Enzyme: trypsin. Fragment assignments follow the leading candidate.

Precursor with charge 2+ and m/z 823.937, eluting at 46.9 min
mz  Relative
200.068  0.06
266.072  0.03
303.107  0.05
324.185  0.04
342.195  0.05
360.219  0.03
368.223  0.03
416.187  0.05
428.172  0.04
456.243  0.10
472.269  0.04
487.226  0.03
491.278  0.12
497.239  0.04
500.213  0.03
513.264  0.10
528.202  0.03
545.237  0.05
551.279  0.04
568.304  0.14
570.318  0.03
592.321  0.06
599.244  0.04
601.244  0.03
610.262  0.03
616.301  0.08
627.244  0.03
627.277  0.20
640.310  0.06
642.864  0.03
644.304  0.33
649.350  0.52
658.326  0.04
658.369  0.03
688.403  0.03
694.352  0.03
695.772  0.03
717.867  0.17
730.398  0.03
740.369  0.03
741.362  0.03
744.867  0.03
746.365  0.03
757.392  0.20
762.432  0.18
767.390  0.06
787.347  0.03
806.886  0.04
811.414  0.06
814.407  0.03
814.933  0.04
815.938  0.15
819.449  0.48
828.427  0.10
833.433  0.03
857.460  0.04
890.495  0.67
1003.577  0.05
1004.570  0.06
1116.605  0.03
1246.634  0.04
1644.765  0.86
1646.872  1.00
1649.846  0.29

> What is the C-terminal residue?
Lysine, K.

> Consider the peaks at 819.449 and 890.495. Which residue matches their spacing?
A difference of 71.046 is observed; it matches alanine (A), residue mass 71.037.

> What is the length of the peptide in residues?
Length: 17 residues.

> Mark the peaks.
491.278,y5
592.321,y6 +T
649.350,y7 +G
762.432,y8 +L
819.449,y9 +G
890.495,y10 +A
1003.577,y11 +I
717.867,y15^2+
767.390,y16^2+ +V
456.243,b4
513.264,b5 +G
644.304,b6 +M
757.392,b7 +I
828.427,b8 +A
1116.605,y12-H2O
627.277,b6-NH3
740.369,b7-NH3
811.414,b8-NH3
814.933,p-H2O^2+
1646.872,p

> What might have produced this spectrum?
LVENGMIAGLGTGSTVK
ID confidence: near certain
Alternative assignments: none

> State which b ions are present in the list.
b4, b5, b6, b7 and b8.

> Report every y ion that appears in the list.
y5, y6, y7, y8, y9, y10, y11, y15 and y16.

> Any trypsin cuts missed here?
The peptide contains none.